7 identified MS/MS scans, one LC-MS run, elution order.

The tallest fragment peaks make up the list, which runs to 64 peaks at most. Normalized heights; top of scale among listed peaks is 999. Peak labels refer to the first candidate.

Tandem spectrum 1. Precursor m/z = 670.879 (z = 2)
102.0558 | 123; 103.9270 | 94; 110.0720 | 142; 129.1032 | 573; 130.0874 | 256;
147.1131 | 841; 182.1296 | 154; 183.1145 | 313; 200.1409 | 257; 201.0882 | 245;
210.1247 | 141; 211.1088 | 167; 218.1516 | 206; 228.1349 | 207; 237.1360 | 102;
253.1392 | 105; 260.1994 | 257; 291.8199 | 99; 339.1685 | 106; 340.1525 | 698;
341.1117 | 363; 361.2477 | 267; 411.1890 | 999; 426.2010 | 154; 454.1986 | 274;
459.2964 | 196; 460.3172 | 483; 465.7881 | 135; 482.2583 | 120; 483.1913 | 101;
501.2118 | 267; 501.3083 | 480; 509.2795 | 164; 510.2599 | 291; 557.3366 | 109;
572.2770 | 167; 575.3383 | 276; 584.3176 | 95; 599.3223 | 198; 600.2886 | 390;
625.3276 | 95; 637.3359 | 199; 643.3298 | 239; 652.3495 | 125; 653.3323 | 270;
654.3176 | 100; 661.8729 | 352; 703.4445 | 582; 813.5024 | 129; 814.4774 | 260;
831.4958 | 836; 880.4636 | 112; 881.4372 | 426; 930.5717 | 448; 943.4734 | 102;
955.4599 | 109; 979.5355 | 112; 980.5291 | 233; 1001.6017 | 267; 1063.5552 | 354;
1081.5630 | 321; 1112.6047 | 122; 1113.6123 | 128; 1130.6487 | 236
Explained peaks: y1 (147.1131) | y2 (260.1994) | y3 (361.2477) | y4 (460.3172) | y5 (575.3383) | y6 (703.4445) | y7 (831.4958) | y8 (930.5717) | y8++ (465.7881) | y9 (1001.6017) | y9++ (501.3083) | y10 (1130.6487) | b2 (211.1088) | b3 (340.1525) | b4 (411.1890) | b5 (510.2599) | b8 (881.4372) | b9 (980.5291) | b10 (1081.5630) | y1-H2O (129.1032) | y1-NH3 (130.0874) | y5-H2O (557.3366) | y7-H2O (813.5024) | y7-NH3 (814.4774) | y10-NH3 (1113.6123) | b10-H2O (1063.5552) | a2 (183.1145) | prec-H2O++ (661.8729) | internal VQ-CO (200.1409) | internal EA (201.0882) | internal VQ (228.1349) | immonium E (102.0558)
Ranking:
1. [Gln->pyro-Glu]-QVEAVQKDVTIK, secure, 99%
Bonds covered: 10 of 11
From protein: Glutaredoxin-related protein (DEACI_1336, A0A8S0W7Q1)

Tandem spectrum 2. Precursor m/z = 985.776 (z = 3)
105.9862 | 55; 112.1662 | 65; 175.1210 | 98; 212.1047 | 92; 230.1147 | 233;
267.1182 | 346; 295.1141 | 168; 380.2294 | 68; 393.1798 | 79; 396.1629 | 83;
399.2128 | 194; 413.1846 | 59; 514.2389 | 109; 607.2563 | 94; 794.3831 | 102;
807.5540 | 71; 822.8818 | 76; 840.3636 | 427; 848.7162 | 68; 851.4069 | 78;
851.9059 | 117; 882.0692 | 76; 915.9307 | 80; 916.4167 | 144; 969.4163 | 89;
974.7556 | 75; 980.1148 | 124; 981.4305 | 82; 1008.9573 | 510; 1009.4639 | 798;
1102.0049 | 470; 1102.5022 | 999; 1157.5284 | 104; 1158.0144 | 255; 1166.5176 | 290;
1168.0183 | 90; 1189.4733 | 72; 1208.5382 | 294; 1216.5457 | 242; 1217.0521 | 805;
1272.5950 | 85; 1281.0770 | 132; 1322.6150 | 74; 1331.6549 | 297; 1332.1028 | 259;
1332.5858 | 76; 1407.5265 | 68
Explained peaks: y1 (175.1210) | y3 (399.2128) | y4 (514.2389) | y8 (840.3636) | y9 (969.4163) | y12 (1208.5382) | y16++ (794.3831) | y17++ (822.8818) | y18++ (851.4069) | y19++ (915.9307) | y21++ (1008.9573) | y22++ (1102.0049) | y24++ (1216.5457) | b2 (295.1141) | b3 (396.1629) | y23-NH3++ (1157.5284) | y26-NH3++ (1322.6150) | b5-H2O (607.2563) | a2 (267.1182) | prec-NH3+++ (980.1148) | internal GGP (212.1047) | internal PGPK (380.2294) | internal YTQ (393.1798) | y18++ isotope (851.9059) | y21++ isotope (1009.4639) | y22++ isotope (1102.5022)
Ranking:
1. MYTQTQWGEEGGPGPKPAAEPGGDDSHR, secure, 99%
Bonds covered: 15 of 27
From protein: 4Fe-4S ferredoxin, iron-sulphur binding, conserved site (DEACI_1303, A0A8S0X498)

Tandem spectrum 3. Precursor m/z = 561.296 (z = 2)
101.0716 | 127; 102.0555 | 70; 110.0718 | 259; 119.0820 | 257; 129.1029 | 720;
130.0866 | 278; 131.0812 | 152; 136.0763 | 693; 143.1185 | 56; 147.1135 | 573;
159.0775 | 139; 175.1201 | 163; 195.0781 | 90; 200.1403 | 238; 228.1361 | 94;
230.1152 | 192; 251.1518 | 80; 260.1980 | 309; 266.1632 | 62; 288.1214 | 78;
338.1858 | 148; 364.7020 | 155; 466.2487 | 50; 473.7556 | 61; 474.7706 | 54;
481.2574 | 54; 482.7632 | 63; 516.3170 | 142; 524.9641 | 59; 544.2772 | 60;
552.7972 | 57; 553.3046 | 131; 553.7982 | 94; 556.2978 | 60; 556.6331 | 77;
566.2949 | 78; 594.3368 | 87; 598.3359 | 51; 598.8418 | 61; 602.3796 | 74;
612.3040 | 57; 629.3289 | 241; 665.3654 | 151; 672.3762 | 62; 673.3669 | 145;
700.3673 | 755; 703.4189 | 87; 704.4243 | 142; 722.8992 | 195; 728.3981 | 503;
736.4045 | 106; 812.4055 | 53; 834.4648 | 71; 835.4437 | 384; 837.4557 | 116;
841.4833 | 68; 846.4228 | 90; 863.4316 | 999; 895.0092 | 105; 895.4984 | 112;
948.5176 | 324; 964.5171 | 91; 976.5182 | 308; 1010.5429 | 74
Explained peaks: y1 (175.1201) | y4 (602.3796) | y5 (703.4189) | y6 (834.4648) | b2 (159.0775) | b3 (288.1214) | y7-NH3++ (473.7556) | a2 (131.0812) | immonium E (102.0555)
Ranking:
1. SAEMTKLWR, probable, 90%
Bonds covered: 5 of 8
From protein: Benzoyl-CoA reductase subunit B (DEACI_1856, A0A8S0VWT2)
Probable second peptide in the scan: RETLEAYIK (2+), giving y1 (147.1135) | y2 (260.1980) | b5 (629.3289) | b6 (700.3673) | b7 (863.4316) | b8 (976.5182)

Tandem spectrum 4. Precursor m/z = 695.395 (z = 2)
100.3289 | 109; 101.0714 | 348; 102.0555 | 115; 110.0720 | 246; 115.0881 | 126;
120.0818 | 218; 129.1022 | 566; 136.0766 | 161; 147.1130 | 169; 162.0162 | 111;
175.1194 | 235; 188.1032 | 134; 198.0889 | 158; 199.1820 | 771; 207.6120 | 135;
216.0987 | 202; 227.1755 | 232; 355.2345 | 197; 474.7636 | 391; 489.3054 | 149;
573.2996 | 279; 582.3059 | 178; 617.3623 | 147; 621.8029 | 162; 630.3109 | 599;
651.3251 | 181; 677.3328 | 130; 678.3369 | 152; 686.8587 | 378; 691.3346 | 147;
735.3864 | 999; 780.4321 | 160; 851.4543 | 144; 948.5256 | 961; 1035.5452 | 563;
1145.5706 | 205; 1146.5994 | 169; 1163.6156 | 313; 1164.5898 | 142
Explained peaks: y1 (147.1130) | y5 (489.3054) | y6 (617.3623) | y7 (780.4321) | y8 (851.4543) | y9 (948.5256) | y9++ (474.7636) | y10 (1035.5452) | y11 (1163.6156) | y11++ (582.3059) | b2 (227.1755) | b3 (355.2345) | y1-H2O (129.1022) | y11-NH3 (1146.5994) | y11-H2O++ (573.2996) | a2 (199.1820) | internal QS-CO (188.1032) | internal QS-H2O (198.0889) | internal QS (216.0987) | immonium Q (101.0714) | immonium Y (136.0766)
Ranking:
1. LIQSPAYQASLAK, secure, 99%
Bonds covered: 8 of 12
From protein: HD/PDEase domain protein (DEACI_0548, A0A8S0WLA2)

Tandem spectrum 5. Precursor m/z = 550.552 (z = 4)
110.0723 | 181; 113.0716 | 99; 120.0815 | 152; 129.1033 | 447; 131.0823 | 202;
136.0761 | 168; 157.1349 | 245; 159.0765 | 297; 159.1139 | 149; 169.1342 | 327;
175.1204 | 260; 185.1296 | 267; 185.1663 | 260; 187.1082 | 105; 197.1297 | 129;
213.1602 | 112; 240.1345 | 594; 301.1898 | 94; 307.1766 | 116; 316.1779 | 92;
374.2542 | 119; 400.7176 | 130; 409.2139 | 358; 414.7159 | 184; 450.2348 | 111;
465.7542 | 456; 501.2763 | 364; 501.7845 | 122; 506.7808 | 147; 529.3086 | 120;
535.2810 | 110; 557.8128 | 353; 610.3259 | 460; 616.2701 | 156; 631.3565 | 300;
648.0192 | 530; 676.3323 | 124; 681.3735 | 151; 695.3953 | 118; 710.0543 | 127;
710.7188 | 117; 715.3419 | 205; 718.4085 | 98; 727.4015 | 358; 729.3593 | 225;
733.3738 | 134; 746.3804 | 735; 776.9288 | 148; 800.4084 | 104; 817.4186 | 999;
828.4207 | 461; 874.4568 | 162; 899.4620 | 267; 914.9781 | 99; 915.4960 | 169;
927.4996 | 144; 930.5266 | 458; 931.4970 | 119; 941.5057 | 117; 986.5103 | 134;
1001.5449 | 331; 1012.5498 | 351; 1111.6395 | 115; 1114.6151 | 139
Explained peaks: y1 (175.1204) | y3 (374.2542) | y5 (631.3565) | y5++ (316.1779) | y6 (746.3804) | y7 (817.4186) | y7++ (409.2139) | y8++ (465.7542) | y9 (1001.5449) | y9++ (501.2763) | y10 (1114.6151) | y10++ (557.8128) | y16++ (914.9781) | y16+++ (610.3259) | y17+++ (648.0192) | y19+++ (710.0543) | b2 (159.0765) | b14++ (727.4015) | y5-H2O++ (307.1766) | y6-NH3 (729.3593) | y18-NH3++ (1012.5498) | b3-H2O (240.1345) | b14-H2O++ (718.4085) | a2 (131.0823) | internal LA-CO (157.1349) | internal SV-CO (159.1139) | internal LA (185.1296) | internal VL-CO (185.1663) | internal SV (187.1082) | internal VL (213.1602)
Ranking:
1. ASVLSERNEVLALADEQAKR, secure, 99%
Bonds covered: 12 of 19
From protein: Methionine biosynthesis MetW (DEACI_0197, A0A8S0WVG6)

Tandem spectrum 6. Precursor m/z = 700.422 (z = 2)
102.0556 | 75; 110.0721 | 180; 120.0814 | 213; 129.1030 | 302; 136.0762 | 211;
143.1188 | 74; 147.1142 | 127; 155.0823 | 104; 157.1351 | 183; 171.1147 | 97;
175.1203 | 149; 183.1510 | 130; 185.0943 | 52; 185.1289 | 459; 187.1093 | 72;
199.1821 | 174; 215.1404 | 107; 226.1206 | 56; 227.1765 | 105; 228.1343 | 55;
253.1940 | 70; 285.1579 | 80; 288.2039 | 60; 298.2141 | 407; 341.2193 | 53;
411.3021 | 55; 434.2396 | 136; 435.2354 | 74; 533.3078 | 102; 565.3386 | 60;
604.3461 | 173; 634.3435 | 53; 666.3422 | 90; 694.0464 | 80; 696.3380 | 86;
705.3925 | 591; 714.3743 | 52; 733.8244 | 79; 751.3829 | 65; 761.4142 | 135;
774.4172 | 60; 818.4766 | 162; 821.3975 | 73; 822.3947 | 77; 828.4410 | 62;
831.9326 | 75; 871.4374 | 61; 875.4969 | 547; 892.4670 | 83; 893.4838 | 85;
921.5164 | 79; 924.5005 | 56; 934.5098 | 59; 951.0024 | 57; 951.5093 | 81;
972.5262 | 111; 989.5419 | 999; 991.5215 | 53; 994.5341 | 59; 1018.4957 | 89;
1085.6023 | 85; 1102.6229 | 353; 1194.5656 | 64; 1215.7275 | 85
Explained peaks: y1 (175.1203) | y4 (434.2396) | y5 (533.3078) | y6 (604.3461) | y7 (705.3925) | y8 (818.4766) | y9 (875.4969) | y10 (989.5419) | y11 (1102.6229) | y12 (1215.7275) | b2 (185.1289) | b3 (298.2141) | b4 (411.3021) | y10-NH3 (972.5262) | y11-NH3 (1085.6023) | b6-NH3 (565.3386) | a2 (157.1351) | internal GL-CO (143.1188) | internal GL (171.1147) | internal LL-CO (199.1821) | internal LT (215.1404) | internal LL (227.1765) | internal LN (228.1343) | internal LNG (285.1579) | internal LLN (341.2193)
Ranking:
1. LALLNGLTAVTASR, secure, 99%
Bonds covered: 10 of 13
From protein: Glycerol-3-phosphate responsive antiterminator (DEACI_1300, A0A8S0XVW6)

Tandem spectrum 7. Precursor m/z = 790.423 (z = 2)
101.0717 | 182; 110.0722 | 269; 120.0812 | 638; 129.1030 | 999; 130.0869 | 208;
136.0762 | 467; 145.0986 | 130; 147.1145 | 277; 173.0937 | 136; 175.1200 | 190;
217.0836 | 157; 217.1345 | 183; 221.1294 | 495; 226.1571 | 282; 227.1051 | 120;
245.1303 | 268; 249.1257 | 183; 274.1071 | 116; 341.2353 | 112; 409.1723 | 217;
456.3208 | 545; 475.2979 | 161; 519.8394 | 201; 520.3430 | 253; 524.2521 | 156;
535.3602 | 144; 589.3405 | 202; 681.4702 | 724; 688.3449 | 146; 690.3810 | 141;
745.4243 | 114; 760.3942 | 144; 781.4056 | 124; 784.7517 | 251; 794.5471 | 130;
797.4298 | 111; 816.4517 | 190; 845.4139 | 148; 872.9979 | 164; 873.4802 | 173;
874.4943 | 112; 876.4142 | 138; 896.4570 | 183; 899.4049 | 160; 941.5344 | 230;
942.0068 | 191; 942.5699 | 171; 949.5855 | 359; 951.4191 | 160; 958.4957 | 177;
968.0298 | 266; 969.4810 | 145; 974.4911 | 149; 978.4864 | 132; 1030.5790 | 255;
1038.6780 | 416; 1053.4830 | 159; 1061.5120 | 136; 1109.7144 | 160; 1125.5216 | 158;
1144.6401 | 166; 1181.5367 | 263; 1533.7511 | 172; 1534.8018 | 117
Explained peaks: y1 (147.1145) | y6 (690.3810) | y8 (874.4943) | y10 (1030.5790) | b2 (217.0836) | b3 (274.1071) | y1-H2O (129.1030) | y1-NH3 (130.0869) | b7-H2O (688.3449) | prec-H2O++ (781.4056) | immonium Y (136.0762)
Ranking:
1. SEGYIGVLADDLVTK, probable, 90%
Bonds covered: 6 of 14
From protein: tRNA uridine 5-carboxymethylaminomethyl modification enzyme MnmG (mnmG, A0A8S0XAH6)
Probable second peptide in the scan: TFSTPHGGGGPGAGPVGVKEFLAPFLPKPLVK (4+), giving b2 (249.1257) | y4 (456.3208) | y6 (681.4702) | b10 (899.4049) | y9 (1038.6780) | b12 (1053.4830) | y10 (1109.7144) | b14 (1181.5367) | b18 (1533.7511)

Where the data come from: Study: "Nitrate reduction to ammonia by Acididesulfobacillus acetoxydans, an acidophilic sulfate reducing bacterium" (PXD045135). The analysed material came from Acididesulfobacillus acetoxydans. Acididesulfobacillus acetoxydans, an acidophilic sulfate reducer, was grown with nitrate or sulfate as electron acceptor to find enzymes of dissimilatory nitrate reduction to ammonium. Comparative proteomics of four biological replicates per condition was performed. Sample details: strain: DSM 29876; material: cells; medium: anoxic basal medium with glycerol and yeast extract; time: mid-exponential phase; treatment: nitrate as electron acceptor (20 mM nitrate). Digested with trypsin. Precursors were fragmented using HCD; instrument: Orbitrap Exploris 480.